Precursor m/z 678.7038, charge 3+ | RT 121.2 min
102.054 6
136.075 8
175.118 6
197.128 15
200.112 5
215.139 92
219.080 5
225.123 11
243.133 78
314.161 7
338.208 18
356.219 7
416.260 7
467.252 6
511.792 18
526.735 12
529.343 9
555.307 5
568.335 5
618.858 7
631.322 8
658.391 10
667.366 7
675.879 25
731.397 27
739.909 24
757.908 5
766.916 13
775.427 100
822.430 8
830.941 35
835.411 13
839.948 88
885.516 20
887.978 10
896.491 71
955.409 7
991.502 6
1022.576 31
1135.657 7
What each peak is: y1+ at 175.118; y3+ at 416.260; y4+ at 529.343; y5+ at 658.391; y7+ at 885.516; y8+ at 1022.576; y8++ at 511.792; y9+ at 1135.657; y9++ at 568.335; y10++ at 618.858; y11++ at 675.879; y12++ at 739.909; y13++ at 775.427; y14++ at 839.948; y15++ at 896.491; b2+ at 243.133; b3+ at 356.219; y11-NH3++ at 667.366; y12-NH3++ at 731.397; y13-NH3++ at 766.916; y14-H2O++ at 830.941; y15-NH3++ at 887.978; b2-H2O+ at 225.123; b3-H2O+ at 338.208; b4-H2O+ at 467.252; a1+ at 102.054; a2+ at 215.139
Ranking:
1. ELLEAQNTIHNLEIQLR: confident, 99%
Chemical formula: C88H148N26O29
Monoisotopic mass: 2033.0906 Da
Precursor error: -0.5 ppm
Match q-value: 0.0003
From protein: Moesin/ezrin/radixin homolog 1 (HPBE_LOCUS8514, A0A3P7YWN7)
Protein's organism: Heligmosomoides polygyrus
Stretches of unproven order: E1-L2, N11-L12, Q15-L16

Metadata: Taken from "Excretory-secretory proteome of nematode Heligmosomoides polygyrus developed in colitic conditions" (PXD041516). Taxon: Heligmosomoides polygyrus bakeri. Sample details: material: excretory-secretory products; time: L4 stage (6 days post infection). Cleavage enzyme: trypsin. Source instrument: LTQ Orbitrap Elite.